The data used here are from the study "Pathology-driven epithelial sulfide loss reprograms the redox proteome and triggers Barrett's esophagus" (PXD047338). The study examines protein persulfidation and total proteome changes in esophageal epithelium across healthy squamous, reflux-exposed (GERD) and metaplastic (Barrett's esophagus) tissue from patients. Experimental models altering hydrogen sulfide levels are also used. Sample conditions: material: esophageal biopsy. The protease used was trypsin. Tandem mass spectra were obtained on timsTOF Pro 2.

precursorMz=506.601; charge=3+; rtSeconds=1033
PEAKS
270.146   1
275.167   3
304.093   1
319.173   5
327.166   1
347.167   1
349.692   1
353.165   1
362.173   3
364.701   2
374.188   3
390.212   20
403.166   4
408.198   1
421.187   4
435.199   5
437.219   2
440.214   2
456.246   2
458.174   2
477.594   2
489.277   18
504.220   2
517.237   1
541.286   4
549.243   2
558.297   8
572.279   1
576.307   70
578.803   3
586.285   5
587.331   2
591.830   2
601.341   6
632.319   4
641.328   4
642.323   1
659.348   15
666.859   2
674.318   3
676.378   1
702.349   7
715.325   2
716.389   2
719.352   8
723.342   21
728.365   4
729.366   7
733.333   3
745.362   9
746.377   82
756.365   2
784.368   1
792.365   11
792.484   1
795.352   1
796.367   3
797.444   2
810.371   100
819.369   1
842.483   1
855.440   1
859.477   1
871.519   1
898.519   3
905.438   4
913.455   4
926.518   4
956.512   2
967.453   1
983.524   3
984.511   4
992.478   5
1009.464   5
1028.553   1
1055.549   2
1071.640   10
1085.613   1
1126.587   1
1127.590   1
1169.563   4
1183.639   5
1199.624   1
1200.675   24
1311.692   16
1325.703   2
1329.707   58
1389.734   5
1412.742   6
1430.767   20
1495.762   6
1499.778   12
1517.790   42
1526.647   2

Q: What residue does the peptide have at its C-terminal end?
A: Residue: lysine (K).

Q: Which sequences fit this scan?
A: STEEARKELQAAGK [firm, 98%]

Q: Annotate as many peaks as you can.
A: 275.167 -> y3 +AGK; 716.389 -> y7; 1071.640 -> y10 +ARK; 1200.675 -> y11 +E; 1329.707 -> y12 +E; 1430.767 -> y13 +T; 477.594 -> y13^3+; 674.318 -> b6; 349.692 -> y7-H2O^2+; 1183.639 -> y11-NH3; 591.830 -> y11-H2O^2+; 1311.692 -> y12-H2O; 1412.742 -> y13-H2O; 913.455 -> b8-H2O; 1517.790 -> precursor